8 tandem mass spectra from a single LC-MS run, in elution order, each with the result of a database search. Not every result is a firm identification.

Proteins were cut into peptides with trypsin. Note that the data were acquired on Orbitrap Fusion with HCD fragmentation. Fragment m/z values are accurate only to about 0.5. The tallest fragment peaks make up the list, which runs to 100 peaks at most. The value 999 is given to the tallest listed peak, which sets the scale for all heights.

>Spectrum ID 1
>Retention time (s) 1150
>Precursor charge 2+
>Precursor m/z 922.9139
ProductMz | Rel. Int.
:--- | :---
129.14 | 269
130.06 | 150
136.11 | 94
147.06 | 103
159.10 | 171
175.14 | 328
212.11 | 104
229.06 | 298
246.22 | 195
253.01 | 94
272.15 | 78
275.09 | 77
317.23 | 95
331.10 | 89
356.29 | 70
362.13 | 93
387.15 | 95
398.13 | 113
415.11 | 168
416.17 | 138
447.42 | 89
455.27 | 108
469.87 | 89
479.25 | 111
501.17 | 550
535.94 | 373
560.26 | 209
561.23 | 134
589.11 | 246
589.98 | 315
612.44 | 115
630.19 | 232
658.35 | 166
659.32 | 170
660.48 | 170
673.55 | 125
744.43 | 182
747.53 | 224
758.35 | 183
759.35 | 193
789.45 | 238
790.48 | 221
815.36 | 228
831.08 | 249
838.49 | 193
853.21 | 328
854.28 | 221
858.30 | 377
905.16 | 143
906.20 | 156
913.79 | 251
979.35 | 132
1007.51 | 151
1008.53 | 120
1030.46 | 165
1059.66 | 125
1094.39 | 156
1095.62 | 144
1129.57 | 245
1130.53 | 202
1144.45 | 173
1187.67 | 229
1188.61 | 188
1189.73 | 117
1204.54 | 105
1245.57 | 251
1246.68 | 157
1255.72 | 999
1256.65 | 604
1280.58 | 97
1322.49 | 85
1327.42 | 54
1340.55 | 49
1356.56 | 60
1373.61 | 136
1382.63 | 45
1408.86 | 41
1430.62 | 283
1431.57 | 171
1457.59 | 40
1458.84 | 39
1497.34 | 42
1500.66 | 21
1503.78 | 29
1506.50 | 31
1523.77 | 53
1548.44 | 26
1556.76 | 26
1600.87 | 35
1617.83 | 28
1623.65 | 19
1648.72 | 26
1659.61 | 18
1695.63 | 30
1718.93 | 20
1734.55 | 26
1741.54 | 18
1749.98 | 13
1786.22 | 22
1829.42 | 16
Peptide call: NNWGQTEQQ(deam)QEPSAAR [long shot]; or NNWGQTEQQQ(deam)EPSAAR [long shot]; or NNWGQTEQ(deam)QQEPSAAR [long shot]
Too few site-determining ions to place the modification firmly.
Peak annotations (top candidate):
ion	m/z
y1	175.14
y2	246.22
y3	317.23
y5	501.17
y6	630.19
y7	758.35
y10	1144.45
y11	1245.57
y12	1373.61
y13	1430.62
b2	229.06
b3	415.11
y12-NH3	1356.56
b2-NH3	212.11
b3-NH3	398.13
b4-NH3	455.27
b11-NH3	1327.42
a13	1500.66
a3 or y4-NH3	387.15
parent-H2O(2+)	913.79
imm W	159.10
y11 iso1	1246.68
y13 iso1	1431.57

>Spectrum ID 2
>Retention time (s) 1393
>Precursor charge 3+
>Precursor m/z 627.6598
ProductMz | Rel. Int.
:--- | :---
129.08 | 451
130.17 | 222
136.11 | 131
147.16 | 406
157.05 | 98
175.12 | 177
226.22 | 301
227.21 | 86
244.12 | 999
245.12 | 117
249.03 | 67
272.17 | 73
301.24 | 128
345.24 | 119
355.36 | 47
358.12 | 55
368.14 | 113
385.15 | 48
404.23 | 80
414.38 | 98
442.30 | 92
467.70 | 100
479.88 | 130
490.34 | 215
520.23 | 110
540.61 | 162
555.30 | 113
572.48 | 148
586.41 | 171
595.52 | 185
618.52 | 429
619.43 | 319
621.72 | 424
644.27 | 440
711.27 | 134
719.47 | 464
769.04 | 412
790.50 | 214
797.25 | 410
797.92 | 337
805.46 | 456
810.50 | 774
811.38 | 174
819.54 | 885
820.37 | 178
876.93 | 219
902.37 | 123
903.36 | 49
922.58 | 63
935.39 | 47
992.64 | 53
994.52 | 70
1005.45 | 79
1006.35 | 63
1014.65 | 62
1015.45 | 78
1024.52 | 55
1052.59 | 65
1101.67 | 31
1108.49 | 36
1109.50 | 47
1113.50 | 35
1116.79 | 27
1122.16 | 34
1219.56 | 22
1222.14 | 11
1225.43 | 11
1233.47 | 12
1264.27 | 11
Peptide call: RMQLN(deam)EELRHEVTPK [very likely]; or RMQ(deam)LNEELRHEVTPK [long shot]
Too few site-determining ions to place the modification firmly.
Mods: deamidation on N5 | Error: +0.1 ppm
Peak annotations (top candidate):
ion	m/z
y1	147.16
y2	244.12
y3	345.24
y8(2+)	490.34
y9	1108.49
y13(2+)	797.25
b5	644.27
b7	902.37
b8	1015.45
b9(2+)	586.41
b11(2+)	719.47
b11(3+)	479.88
b12(2+)	769.04
b13(2+)	819.54
y2-H2O	226.22
y10-H2O	1219.56
b13-H2O(2+)	810.50
a1 or y1-H2O	129.08
y5-H2O or y9(2+)	555.30
parent-H2O(3+)	621.72
b7 iso1	903.36

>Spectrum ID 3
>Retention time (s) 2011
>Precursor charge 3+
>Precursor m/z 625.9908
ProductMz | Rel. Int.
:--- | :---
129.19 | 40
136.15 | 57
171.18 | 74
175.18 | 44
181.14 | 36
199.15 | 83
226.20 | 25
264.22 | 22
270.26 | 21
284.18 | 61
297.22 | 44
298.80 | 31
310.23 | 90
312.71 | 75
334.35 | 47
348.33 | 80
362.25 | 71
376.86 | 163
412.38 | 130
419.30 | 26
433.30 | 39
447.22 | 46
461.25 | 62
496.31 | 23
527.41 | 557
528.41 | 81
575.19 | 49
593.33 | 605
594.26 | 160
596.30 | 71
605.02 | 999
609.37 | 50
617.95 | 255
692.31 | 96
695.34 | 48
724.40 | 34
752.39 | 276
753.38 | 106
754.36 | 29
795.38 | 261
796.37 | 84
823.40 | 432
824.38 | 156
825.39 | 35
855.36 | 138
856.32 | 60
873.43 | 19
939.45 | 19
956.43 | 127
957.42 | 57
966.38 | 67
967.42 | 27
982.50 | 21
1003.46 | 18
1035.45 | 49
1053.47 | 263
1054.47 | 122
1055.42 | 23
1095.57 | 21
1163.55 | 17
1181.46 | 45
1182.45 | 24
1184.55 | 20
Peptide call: unknown

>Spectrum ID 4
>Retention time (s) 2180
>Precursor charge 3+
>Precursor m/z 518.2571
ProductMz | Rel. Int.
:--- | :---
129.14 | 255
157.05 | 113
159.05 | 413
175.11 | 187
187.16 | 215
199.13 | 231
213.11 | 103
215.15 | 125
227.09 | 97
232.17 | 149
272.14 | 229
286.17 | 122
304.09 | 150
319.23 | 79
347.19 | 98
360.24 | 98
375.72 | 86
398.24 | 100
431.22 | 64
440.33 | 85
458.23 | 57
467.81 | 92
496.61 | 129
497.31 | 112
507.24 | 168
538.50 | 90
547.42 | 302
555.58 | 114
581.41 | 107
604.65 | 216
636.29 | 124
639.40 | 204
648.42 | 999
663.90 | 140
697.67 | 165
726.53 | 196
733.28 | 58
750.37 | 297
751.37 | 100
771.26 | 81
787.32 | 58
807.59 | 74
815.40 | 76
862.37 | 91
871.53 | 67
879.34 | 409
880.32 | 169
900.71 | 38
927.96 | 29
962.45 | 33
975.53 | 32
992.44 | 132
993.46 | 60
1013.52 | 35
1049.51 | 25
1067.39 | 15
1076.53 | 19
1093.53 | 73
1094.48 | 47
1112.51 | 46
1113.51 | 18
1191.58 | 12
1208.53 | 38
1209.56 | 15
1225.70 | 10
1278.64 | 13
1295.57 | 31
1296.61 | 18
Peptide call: TGVSN(deam)TLENEFKGR [very likely]
Mods: deamidation on N5 | Error: -2.2 ppm
Peak annotations:
ion	m/z
y1	175.11
y2	232.17
y3	360.24
y4	507.24
y5	636.29
y6	750.37
y6(2+)	375.72
y7	879.34
y7(2+)	440.33
y8	992.44
y8(2+)	496.61
y9	1093.53
y9(2+)	547.42
y10	1208.53
y10(2+)	604.65
y11	1295.57
y11(2+)	648.42
y12(2+)	697.67
y13(2+)	726.53
b2	159.05
y1-H2O	157.05
y2-NH3	215.15
y6-NH3	733.28
y7-NH3	862.37
y7-H2O(2+)	431.22
y8-NH3	975.53
y11-H2O(2+)	639.40
y6 iso1	751.37
y7 iso1	880.32
y8 iso1	993.46
y9 iso1	1094.48
y10 iso1	1209.56
y11 iso1	1296.61

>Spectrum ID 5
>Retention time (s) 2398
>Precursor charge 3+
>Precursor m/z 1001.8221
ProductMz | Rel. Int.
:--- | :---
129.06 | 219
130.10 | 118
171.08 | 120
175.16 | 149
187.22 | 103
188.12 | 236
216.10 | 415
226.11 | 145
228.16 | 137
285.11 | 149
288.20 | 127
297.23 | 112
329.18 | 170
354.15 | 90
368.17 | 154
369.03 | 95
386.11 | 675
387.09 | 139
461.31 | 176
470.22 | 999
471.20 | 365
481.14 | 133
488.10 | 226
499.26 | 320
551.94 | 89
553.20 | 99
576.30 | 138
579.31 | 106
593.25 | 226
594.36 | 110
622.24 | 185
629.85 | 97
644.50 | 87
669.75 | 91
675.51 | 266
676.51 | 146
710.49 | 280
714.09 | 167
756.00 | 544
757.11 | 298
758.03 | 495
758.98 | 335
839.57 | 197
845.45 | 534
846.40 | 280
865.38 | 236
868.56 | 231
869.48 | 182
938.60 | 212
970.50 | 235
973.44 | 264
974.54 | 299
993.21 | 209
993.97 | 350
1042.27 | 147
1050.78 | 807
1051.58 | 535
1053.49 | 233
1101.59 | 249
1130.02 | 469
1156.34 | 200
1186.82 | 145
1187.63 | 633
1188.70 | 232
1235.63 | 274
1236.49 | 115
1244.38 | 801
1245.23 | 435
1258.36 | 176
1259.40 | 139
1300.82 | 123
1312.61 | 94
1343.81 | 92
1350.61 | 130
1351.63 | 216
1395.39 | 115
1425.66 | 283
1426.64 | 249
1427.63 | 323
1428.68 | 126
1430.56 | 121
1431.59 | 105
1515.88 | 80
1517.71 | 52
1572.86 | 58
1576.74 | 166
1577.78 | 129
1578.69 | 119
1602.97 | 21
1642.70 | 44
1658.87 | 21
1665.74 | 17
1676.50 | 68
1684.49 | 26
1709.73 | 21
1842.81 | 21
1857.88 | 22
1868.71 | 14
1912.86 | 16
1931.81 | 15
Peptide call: NTSTINNGTPQQAQ(deam)SMAATIKPGDDWKK [toss-up]; or NTSTINNGTPQQ(deam)AQSMAATIKPGDDWKK [long shot]; or NTSTINNGTPQ(deam)QAQSMAATIKPGDDWKK [long shot]; or NTSTINN(deam)GTPQQAQSMAATIKPGDDWKK [long shot]
Too few site-determining ions to place the modification firmly.
Protein's organism: Mus musculus
Peak annotations (top candidate):
ion	m/z
y3	461.31
y4	576.30
y7	845.45
y8	973.44
y10	1187.63
y11(2+)	629.85
y17(2+)	938.60
y19(2+)	1050.78
y20(2+)	1101.59
y21(2+)	1130.02
y23(2+)	1244.38
y24(2+)	1300.82
y25(2+)	1351.63
b2	216.10
y1-H2O	129.06
y12-NH3	1312.61
y15-H2O	1658.87
y17-H2O	1857.88
b3-H2O	285.11
b4-H2O	386.11
b5-H2O	499.26
a2	188.12
b4-H2O iso1	387.09
y7 iso1	846.40
y10 iso1	1188.70

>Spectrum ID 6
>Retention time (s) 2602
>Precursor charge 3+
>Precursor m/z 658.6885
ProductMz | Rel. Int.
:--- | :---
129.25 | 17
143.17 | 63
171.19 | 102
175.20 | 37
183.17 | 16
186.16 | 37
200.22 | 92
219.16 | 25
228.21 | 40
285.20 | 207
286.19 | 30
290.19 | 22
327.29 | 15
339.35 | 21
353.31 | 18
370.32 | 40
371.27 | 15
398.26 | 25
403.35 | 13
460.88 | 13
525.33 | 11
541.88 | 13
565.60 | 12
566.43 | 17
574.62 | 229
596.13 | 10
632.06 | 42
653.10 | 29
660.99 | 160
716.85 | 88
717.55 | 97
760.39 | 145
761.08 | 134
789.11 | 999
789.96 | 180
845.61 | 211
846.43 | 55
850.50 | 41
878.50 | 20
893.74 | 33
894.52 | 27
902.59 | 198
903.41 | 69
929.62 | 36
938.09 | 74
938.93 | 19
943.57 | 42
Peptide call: unidentified

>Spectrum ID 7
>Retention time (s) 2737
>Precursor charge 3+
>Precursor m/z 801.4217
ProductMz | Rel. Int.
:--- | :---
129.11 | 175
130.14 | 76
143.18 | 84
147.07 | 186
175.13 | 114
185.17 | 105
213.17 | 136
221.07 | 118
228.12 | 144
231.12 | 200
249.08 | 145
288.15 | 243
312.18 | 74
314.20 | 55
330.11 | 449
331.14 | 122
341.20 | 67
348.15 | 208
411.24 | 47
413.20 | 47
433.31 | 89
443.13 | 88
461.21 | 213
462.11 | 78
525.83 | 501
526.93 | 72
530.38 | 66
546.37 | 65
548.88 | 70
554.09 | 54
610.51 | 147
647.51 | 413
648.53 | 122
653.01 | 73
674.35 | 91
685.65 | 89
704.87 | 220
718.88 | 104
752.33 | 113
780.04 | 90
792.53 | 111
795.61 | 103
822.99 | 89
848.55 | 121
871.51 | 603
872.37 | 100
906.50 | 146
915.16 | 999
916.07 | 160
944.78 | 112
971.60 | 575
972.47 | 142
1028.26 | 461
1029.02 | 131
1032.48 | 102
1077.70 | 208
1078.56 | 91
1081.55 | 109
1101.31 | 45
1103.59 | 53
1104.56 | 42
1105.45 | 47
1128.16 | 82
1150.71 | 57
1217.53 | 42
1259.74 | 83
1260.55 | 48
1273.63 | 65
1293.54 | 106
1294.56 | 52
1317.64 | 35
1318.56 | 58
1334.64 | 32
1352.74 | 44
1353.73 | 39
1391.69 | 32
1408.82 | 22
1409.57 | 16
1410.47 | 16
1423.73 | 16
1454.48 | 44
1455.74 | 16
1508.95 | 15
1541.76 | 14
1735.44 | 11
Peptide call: FTVLISPHVN(deam)KDARDQYEIR [very likely]
Mods: deamidation on N10 | Error: +1.8 ppm
Peak annotations:
ion	m/z
y1	175.13
y2	288.15
y8(2+)	525.83
y10	1293.54
y10(2+)	647.51
y11	1408.82
y11(2+)	704.87
y13(2+)	822.99
y14(2+)	871.51
y15(2+)	915.16
y16(2+)	971.60
y17(2+)	1028.26
y18(2+)	1077.70
y18(3+)	718.88
y19(2+)	1128.16
b2	249.08
b3	348.15
b4	461.21
b12	1352.74
b13	1423.73
y8-H2O	1032.48
y11-NH3	1391.69
b3-H2O	330.11
b4-H2O	443.13
b12-H2O	1334.64
b19-H2O(2+)	1105.45
a2	221.07
a4	433.31
b2-H2O or b4(2+)	231.12
b11-H2O(2+) or y15(3+)	610.51
parent-H2O(3+)	795.61
b4 iso1	462.11
y10 iso1	1294.56
b12 iso1	1353.73

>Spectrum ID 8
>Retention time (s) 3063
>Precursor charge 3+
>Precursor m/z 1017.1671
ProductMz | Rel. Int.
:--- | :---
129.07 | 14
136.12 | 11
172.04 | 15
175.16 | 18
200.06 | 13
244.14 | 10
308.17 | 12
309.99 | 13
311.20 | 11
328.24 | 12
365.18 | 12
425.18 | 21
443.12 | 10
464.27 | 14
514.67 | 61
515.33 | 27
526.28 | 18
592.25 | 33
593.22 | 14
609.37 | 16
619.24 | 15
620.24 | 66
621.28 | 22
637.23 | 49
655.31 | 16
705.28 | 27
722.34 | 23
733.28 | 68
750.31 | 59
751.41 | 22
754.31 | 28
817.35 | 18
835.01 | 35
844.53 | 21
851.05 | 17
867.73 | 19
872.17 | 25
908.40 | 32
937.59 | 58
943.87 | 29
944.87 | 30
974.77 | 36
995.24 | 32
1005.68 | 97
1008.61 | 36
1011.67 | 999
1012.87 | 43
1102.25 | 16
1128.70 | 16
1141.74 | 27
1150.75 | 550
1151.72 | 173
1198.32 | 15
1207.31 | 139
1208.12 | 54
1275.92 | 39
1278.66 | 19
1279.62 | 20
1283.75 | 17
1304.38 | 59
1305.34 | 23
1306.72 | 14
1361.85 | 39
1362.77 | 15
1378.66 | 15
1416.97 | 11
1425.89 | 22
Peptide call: no peptide assigned